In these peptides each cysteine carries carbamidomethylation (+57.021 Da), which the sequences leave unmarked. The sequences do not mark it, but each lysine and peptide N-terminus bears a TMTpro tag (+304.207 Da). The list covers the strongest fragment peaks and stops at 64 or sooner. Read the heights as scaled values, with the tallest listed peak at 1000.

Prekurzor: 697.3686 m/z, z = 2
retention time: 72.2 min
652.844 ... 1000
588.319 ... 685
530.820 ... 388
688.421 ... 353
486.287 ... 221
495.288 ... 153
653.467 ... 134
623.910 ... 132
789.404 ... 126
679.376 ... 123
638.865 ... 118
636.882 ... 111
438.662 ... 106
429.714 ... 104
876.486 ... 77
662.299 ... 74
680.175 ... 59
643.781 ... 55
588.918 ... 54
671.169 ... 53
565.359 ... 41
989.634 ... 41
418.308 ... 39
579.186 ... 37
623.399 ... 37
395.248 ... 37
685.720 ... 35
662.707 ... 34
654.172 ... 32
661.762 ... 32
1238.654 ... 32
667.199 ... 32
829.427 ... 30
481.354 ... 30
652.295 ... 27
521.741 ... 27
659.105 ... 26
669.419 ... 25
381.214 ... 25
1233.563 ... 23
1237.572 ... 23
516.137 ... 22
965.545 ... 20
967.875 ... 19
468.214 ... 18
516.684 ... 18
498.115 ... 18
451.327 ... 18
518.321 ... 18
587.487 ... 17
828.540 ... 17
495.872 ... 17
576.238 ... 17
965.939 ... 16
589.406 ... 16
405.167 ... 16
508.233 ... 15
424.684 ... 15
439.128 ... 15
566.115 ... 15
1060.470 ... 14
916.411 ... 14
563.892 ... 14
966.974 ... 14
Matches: {"LFSHSLADEA": 0.99}
PTMs: only the fixed ones; Calculated mass: 1392.7210 Da; Explained intensity: 51%; Bond coverage: 7 of 9; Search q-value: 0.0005; Protein match: Indole-3-glycerol phosphate synthase (KY5_6257, A0A291QIK4); Protein positions: 145-154; Order taken from the database: S3-S5
Assignments: 405.167 -> y4, 418.308 -> b1, 486.287 -> b6-H2O++, 495.288 -> b6++, 530.820 -> b7++, 565.359 -> b2, 588.319 -> b8++, 652.844 -> b9++, 876.486 -> b5

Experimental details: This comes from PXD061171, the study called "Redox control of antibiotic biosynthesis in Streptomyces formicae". Sampled organism(s): Streptomyces formicae. Proteolysis: trypsin. Fragment spectra were generated by CID and measured on Orbitrap Eclipse.